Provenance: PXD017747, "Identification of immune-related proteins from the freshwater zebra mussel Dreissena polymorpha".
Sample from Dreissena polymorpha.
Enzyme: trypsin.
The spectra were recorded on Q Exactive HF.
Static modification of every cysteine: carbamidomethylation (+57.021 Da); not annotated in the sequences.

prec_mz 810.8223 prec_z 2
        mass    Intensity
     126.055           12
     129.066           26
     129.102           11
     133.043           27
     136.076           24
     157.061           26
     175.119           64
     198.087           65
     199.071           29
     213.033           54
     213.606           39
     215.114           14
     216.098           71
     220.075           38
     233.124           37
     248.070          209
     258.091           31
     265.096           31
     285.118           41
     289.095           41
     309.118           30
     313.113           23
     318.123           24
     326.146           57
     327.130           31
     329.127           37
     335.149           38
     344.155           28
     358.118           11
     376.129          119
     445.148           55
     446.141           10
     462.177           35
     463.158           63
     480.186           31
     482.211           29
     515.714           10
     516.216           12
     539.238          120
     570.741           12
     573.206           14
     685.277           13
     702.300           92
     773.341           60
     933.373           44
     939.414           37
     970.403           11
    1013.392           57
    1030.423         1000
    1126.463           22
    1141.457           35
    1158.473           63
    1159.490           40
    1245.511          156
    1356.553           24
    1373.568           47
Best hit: SCQSQPCAYGFCR
Probability correct: 0.99
PTMs: only the fixed ones
Calculated monoisotopic mass: 1619.6279 Da
Protein: Uncharacterized protein (DPMN_186528, A0A9D4DNF8)
Observed mass: 1619.630 Da
Residues whose order the peaks leave open: S1-C2
Annotated peaks: 133.043 imm C(cam) | 136.076 imm Y | 175.119 y1 | 198.087 int(QS-H2O) | 216.098 int(QS) | 220.075 a2 | 248.070 b2 | 258.091 int(PC) | 289.095 int(CQ) | 318.123 y2-NH3 | 326.146 int(QSQ-H2O) | 329.127 int(PCA) | 335.149 y2 | 344.155 int(QSQ) | 358.118 b3-H2O | 376.129 b3 | 445.148 b4-H2O | 463.158 b4 | 482.211 y3 | 515.714 y8++ | 516.216 y8++ isotope | 539.238 y4 | 573.206 b5-H2O | 685.277 y5-NH3 | 702.300 y5 | 773.341 y6 | 933.373 y7 | 1013.392 y8-NH3 | 1030.423 y8 | 1141.457 y9-NH3 | 1158.473 y9 | 1245.511 y10 | 1356.553 y11-NH3 | 1373.568 y11